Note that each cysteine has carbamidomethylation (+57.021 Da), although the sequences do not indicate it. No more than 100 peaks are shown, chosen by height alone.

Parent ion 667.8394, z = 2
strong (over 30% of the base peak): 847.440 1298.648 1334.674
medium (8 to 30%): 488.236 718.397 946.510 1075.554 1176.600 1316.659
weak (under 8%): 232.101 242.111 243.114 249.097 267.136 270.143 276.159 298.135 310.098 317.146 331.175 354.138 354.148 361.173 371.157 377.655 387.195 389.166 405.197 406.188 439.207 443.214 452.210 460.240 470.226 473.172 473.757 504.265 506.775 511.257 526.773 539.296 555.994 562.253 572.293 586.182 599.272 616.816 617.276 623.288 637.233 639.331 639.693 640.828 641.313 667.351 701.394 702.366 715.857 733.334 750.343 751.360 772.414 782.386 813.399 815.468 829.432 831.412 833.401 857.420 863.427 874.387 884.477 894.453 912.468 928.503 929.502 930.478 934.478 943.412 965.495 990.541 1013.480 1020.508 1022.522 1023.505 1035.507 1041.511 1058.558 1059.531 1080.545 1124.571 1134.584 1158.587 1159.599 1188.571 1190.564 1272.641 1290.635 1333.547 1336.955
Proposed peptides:
1) GTTEVEK(+86.04)VEEK | 90%
Mods: hydroxyisobutyrylation on K7
Calculated mass: 1333.6613 Da
Mass error: +2.2 ppm
Bond coverage: 10 of 10
From protein: Chromodomain-helicase-DNA-binding protein 4 (Chd4, Q6PDQ2)
Residues: 1640-1650
Precursor neutral mass: 1333.664 Da
Ions assigned:
prec: 1334.674
y6: 847.440
y7: 946.510
y9: 1176.600
y8: 1075.554
y5: 718.397
b5: 488.236
y9-H2O: 1158.587
y3: 405.197
b8: 930.478
b6: 617.276
b7: 831.412
y4: 504.265
b9: 1059.531
b4: 389.166
b5-H2O: 470.226
b4-H2O: 371.157
a5: 460.240
b8-H2O: 912.468
y6-H2O: 829.432
b9-H2O: 1041.511
y10++: 639.331
b6-H2O: 599.272
y7++: 473.757
internal EVEK(+86.04): 572.293
y9-H2O isotope: 1159.599
b3-H2O: 242.111
b7-H2O: 813.399
y2: 276.159
b10: 1188.571
a4: 361.173
y7-H2O: 928.503

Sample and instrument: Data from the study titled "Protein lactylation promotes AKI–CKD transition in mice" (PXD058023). Organism of origin: Mus musculus. Recorded for this sample: material: kidney. Protein digestion was performed with trypsin. Instrument used: timsTOF Pro. Fragments with a clear isotope pattern were recalculated as singly charged ions.